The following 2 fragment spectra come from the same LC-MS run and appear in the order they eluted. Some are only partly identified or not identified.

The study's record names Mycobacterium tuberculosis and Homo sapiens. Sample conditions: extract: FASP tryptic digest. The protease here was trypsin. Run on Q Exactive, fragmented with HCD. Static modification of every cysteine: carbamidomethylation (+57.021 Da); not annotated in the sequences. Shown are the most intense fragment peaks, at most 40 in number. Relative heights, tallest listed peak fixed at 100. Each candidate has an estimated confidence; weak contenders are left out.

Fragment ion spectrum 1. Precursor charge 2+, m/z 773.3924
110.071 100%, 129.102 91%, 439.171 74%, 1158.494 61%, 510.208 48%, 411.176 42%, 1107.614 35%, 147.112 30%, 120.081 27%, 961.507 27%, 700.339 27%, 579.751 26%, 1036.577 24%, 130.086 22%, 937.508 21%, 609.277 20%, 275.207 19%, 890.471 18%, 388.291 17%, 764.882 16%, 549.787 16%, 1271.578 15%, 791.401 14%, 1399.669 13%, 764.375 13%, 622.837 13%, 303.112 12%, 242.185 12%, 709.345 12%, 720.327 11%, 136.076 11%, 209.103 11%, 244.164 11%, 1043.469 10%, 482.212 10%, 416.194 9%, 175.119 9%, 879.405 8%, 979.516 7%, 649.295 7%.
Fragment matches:
147.112	y1
275.207	y2
388.291	y3
937.508	y7
1036.577	y8
1107.614	y9
622.837	y10++
439.171	b4
510.208	b5
609.277	b6
1043.469	b9
1158.494	b10
579.751	b10++
1271.578	b11
1399.669	b12
700.339	b12++
129.102	y1-H2O
130.086	y1-NH3
411.176	a4
482.212	a5
764.882	prec-NH3++
209.103	internal HA
242.185	internal LK
110.071	immonium H
120.081	immonium F
136.076	immonium Y
Shortlist:
- GN(-17.03)FHAVYRDDLKK (confidence 70%)
Neutral mass: 1544.770 Da

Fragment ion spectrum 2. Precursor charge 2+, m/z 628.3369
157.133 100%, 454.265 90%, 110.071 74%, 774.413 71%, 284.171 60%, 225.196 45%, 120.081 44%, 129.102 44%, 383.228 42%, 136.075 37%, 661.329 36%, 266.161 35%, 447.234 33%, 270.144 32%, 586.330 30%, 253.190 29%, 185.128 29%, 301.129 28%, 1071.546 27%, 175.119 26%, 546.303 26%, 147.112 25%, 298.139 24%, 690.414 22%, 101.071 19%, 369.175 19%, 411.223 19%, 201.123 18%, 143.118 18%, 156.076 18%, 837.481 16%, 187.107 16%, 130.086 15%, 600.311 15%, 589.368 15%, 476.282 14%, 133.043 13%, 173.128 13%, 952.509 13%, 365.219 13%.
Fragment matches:
147.112	y1
284.171	y2
447.234	y3
546.303	y4
661.329	y5
774.413	y6
1071.546	y9
185.128	b2
369.175	b4
129.102	y1-H2O
130.086	y1-NH3
266.161	y2-H2O
157.133	a2
173.128	internal SI-CO
201.123	internal SI
298.139	internal LN(-17.03)S
301.129	internal YH
411.223	internal LN(-17.03)SI
110.071	immonium H
136.075	immonium Y
Shortlist:
- ALN(-17.03)SIIDVYHK (confidence 70%)
Neutral mass: 1254.659 Da